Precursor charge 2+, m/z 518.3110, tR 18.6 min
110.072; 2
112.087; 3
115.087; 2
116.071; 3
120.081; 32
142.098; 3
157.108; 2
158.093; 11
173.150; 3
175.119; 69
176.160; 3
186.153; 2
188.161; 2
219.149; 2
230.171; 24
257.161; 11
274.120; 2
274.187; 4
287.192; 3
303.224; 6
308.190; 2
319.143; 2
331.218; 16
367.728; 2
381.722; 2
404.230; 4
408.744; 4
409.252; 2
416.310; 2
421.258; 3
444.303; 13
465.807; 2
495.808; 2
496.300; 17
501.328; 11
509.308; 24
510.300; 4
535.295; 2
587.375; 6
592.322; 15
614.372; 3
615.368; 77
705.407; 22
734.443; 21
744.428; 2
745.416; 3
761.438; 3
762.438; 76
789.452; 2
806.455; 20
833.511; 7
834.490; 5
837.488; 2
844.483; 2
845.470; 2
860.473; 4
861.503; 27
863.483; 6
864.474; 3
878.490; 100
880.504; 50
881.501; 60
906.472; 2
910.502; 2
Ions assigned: 175.119 is y1; 274.187 is y2; 421.258 is y3; 535.295 is y4; 592.322 is y5; 705.407 is y6; 331.218 is b1; 444.303 is b2; 501.328 is b3; 615.368 is b4; 762.438 is b5; 861.503 is b6; 157.108 is y1-H2O; 158.093 is y1-NH3; 257.161 is y2-NH3; 404.230 is y3-NH3; 744.428 is b5-H2O; 745.416 is b5-NH3; 844.483 is b6-NH3; 303.224 is a1; 416.310 is a2; 587.375 is a4; 734.443 is a5; 833.511 is a6; 509.308 is p-H2O^2; 319.143 is internal GNF; 112.087 is immonium R-NH3; 120.081 is immonium F; 230.171 is tag ion
Possible identities:
1. [+229.1629]-TLGNFVR (99%)
Mods: a TMT 6/10/11-plex tag on the N-terminus | Molecular formula: C44[13C]4H79N12[15N]O12 | Precursor error: -0.1 ppm | Organism: Chlamydomonas reinhardtii | Residues whose order the peaks leave open: none

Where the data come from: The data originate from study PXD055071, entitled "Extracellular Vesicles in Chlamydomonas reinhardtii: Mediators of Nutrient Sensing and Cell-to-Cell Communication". Biological source: Chlamydomonas reinhardtii. Digestion: trypsin. Spectra were acquired by HCD fragmentation; the instrument was Orbitrap Fusion.